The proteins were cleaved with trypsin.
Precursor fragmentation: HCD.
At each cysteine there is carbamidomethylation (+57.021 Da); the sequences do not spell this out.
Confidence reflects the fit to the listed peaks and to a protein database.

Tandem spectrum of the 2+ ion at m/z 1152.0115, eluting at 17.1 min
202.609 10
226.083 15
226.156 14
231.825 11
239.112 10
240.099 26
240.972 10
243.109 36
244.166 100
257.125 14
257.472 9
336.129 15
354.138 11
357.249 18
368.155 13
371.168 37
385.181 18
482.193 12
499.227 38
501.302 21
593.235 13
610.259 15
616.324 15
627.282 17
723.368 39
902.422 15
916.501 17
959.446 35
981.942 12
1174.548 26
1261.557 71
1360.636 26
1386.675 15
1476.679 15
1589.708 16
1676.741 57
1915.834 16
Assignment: NQQQQSNDVSSQGGNDDGSIPK [0.99]
PTMs: none
Elemental formula: C89H143N31O41
Error: +1.2 ppm
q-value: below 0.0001
Fragment assignments: 244.166 (y2), 357.249 (y3), 501.302 (y5), 616.324 (y6), 902.422 (y9), 959.446 (y10), 1174.548 (y12), 1261.557 (y13), 1360.636 (y14), 1589.708 (y16), 1676.741 (y17), 243.109 (b2), 371.168 (b3), 499.227 (b4), 627.282 (b5), 226.156 (y2-H2O), 1915.834 (y19-NH3), 226.083 (b2-NH3), 354.138 (b3-NH3), 610.259 (b5-NH3), 257.125 (internal QQ), 385.181 (internal QQQ)